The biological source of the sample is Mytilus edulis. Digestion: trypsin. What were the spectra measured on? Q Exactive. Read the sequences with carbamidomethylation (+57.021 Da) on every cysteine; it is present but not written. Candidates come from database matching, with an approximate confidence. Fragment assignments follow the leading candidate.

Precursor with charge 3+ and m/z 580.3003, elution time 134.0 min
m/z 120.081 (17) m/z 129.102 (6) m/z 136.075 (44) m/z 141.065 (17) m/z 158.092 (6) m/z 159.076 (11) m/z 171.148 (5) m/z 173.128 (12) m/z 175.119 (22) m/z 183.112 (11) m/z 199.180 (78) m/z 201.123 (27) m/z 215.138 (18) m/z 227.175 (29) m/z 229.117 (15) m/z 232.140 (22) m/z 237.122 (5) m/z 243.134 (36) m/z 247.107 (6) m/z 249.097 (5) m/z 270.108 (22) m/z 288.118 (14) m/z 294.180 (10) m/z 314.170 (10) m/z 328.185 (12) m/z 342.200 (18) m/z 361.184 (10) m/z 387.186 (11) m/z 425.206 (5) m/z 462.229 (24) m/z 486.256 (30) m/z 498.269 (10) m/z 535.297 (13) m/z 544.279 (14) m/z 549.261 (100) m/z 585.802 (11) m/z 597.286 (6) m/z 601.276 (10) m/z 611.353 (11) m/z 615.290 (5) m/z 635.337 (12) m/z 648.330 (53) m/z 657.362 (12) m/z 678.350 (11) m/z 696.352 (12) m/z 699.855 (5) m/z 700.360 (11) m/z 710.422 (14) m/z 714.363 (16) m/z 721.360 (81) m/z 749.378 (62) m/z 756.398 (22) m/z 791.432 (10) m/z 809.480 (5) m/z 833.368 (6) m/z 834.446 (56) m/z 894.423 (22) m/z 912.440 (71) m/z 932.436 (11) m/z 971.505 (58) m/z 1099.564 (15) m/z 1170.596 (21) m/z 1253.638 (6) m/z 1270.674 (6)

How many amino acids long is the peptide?
It contains 16 residues.

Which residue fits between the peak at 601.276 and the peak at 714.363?
It works out to 113.087, which fits leucine or isoleucine (L/I) (residue mass 113.084).

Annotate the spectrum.
* 175.119 = y1 +R
* 232.140 = y2 +G
* 361.184 = y3 +E
* 462.229 = y4 +T
* 549.261 = y5 +S
* 648.330 = y6 +V
* 749.378 = y7 +T
* 912.440 = y8 +Y
* 1253.638 = y11 +DLI
* 159.076 = b2 +GT
* 288.118 = b3 +E
* 387.186 = b4 +V
* 486.256 = b5 +V
* 601.276 = b6 +D
* 714.363 = b7 +L
* 158.092 = y1-NH3
* 894.423 = y8-H2O
* 141.065 = b2-H2O
* 270.108 = b3-H2O
* 696.352 = b7-H2O
* 173.128 = TV-CO internal
* 183.112 = TV-H2O internal
* 201.123 = TV internal
* 229.117 = EV internal
* 314.170 = VVD internal
* 328.185 = EVV internal
* 342.200 = DLI internal
* 136.075 = immonium Y

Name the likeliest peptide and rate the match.
  GTEVVDLIYTVSTEGR - 99%
Likely interfering peptide: LILEVAQHLGENFVR/3 at m/z 579.99, with b2 227.175, y4 535.297, y6 721.360, y7 834.446, y8 971.505, y9 1099.564, y10 1170.596